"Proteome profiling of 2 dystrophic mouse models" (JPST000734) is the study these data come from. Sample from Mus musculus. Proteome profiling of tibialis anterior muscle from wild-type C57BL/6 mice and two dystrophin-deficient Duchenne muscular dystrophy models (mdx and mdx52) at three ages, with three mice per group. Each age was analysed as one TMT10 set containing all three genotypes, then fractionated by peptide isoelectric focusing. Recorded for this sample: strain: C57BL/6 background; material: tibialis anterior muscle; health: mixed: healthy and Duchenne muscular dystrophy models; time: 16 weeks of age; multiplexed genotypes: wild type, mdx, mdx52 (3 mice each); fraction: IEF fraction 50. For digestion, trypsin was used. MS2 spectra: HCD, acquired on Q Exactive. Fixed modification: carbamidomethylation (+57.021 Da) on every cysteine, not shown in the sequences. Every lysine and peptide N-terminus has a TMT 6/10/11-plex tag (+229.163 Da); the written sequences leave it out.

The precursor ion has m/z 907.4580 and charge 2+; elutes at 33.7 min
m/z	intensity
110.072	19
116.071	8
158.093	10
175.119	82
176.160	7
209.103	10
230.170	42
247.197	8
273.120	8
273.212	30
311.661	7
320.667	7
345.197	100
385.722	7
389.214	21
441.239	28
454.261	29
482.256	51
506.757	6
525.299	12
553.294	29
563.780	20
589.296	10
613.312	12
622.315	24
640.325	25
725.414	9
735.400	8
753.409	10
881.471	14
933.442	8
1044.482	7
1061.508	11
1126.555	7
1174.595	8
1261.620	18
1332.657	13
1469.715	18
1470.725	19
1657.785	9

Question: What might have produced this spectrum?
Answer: DHASIQMNVAEVDR 0.99

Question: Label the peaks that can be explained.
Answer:
imm(H) 110.07
y1-17 158.09
y1 175.12
HA internal 209.10
tag ion 230.17
y2-17 273.12
b1 345.20
y3 389.21
a2 454.26
b2 482.26
b7(2+) 506.76
a3 525.30
b3 553.29
b8(2+) 563.78
y5 589.30
b9(2+) 613.31
b4-18 622.32
b4 640.33
a5 725.41
b5-18 735.40
b5 753.41
b6 881.47
y8 933.44
y9-17 1044.48
y9 1061.51
b8 1126.56
y10 1174.60
y11 1261.62
y12 1332.66
y13 1469.72
y13+i 1470.73

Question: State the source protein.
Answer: Small ribosomal subunit protein eS21 (Rps21, Q9CQR2), residues 28 to 41; number of other genes with the same peptide: 1.

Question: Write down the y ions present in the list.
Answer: y1, y3, y5, y8, y9, y10, y11, y12 and y13.

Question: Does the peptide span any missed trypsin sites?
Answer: The peptide contains none.

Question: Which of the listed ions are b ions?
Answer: b1, b2, b3, b4, b5, b6, b7, b8 and b9.